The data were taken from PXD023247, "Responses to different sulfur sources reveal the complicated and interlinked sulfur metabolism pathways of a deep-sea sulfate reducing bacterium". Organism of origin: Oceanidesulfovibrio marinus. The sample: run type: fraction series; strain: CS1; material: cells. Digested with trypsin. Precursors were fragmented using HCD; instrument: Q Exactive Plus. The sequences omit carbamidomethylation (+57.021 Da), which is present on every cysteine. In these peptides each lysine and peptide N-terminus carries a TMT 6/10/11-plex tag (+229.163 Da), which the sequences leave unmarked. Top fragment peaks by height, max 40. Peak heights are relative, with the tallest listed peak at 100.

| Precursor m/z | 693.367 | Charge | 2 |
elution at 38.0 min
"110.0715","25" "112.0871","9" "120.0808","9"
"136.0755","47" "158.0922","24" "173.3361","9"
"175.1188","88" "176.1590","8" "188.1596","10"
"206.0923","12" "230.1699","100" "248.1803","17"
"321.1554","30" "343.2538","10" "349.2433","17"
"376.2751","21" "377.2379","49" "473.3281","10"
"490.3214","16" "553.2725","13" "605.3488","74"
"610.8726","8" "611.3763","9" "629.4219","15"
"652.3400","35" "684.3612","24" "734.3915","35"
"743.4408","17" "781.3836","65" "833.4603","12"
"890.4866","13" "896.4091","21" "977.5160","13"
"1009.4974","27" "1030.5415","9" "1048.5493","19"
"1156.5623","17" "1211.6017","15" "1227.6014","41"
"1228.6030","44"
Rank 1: FLDEVGSAYR (very strong, 99%)
Modifications: only the fixed ones
Chemical formula: C60[13C]4H97N14[15N]O19
Calculated monoisotopic mass: 1384.7190 Da
Backbone bonds with an ion: 9 of 9
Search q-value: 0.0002
Organism: Oceanidesulfovibrio marinus
Measured neutral mass: 1384.719 Da
Residues whose order the peaks leave open: none
Marked peaks:
112.0871 immonium R-NH3
120.0808 immonium F
136.0755 immonium Y
158.0922 y1-NH3
175.1188 y1
230.1699 whole tag
321.1554 y2-NH3
349.2433 a1
377.2379 b1
490.3214 b2
553.2725 y5
605.3488 b3
652.3400 y6
684.3612 precursor-H2O(2+)
734.3915 b4
781.3836 y7
833.4603 b5
890.4866 b6
896.4091 y8
977.5160 b7
1009.4974 y9
1030.5415 b8-H2O
1048.5493 b8